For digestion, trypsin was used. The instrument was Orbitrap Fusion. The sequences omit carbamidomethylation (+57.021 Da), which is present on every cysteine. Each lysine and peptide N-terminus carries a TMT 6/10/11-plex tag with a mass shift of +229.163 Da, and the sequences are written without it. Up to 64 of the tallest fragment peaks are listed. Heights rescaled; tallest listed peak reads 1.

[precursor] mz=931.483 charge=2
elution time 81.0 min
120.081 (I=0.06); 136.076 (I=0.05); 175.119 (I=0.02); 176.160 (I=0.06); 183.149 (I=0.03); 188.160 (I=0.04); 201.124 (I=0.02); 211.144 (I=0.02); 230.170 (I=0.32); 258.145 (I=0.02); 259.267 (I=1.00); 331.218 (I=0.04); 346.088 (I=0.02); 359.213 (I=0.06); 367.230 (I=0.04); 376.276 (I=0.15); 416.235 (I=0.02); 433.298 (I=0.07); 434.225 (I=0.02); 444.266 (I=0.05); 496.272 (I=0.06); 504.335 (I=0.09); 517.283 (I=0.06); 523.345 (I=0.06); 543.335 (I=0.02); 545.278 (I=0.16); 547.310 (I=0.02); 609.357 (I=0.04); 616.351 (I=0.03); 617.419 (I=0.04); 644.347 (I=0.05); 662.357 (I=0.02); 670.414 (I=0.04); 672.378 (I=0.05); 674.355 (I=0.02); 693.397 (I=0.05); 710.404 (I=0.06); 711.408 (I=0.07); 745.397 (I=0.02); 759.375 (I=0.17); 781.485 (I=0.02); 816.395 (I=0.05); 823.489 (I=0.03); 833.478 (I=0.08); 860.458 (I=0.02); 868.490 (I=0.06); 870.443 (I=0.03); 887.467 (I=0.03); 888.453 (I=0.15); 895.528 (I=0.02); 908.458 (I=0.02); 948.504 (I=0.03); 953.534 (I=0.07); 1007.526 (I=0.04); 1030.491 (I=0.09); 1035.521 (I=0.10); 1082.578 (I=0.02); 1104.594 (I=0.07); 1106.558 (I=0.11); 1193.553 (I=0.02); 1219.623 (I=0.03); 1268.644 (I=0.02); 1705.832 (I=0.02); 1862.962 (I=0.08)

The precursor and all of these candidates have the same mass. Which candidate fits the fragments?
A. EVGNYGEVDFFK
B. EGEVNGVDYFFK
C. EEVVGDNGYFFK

Candidate B, EGEVNGVDYFFK. b and y ions matched: 5 for A, 10 for B and 5 for C.

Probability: 90%
Labelled peaks: 376.28 y1, 523.35 y2, 670.41 y3, 833.48 y4, 948.50 y5, 1104.59 y7, 359.21 b1, 416.24 b2, 545.28 b3, 644.35 b4, 331.22 a1, 517.28 a3, 616.35 a4, 120.08 imm(F), 136.08 imm(Y), 230.17 whole tag